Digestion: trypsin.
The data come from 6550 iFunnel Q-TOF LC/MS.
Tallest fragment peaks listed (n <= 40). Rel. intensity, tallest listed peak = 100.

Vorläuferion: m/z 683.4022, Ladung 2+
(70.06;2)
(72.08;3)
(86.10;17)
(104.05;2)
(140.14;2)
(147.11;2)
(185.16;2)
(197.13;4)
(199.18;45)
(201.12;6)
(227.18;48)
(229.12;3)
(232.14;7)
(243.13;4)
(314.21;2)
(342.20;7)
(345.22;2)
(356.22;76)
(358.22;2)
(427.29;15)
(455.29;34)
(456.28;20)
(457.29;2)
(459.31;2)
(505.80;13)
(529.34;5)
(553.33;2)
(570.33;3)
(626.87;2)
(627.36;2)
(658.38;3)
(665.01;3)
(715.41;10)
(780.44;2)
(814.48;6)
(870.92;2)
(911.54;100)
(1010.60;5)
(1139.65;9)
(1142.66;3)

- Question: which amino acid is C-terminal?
  R (arginine).

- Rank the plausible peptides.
  1. ILEVPVGEALLGR (prob. 99%)

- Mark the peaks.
  232.14: y2, 345.22: y3, 529.34: y5, 658.38: y6, 715.41: y7, 814.48: y8, 911.54: y9, 456.28: y9^2, 1010.60: y10, 505.80: y10^2, 1139.65: y11, 570.33: y11^2, 626.87: y12^2, 227.18: b2, 356.22: b3, 455.29: b4, 199.18: a2, 427.29: a4, 342.20: LEV internal, 70.06: imm P, 72.08: imm V, 86.10: imm L/I

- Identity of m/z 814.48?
  The peak at m/z 814.48 is assigned to y8, which represents the last 8 residues (VGEALLGR), charge 1+.

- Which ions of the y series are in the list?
  y2, y3, y5, y6, y7, y8, y9, y10, y11 and y12.

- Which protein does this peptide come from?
  ATP synthase subunit alpha (atpA, G4SWW7), residues 94 to 106.

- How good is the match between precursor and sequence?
  m/z calculated: 683.4087. Resulting error: -9.4 ppm.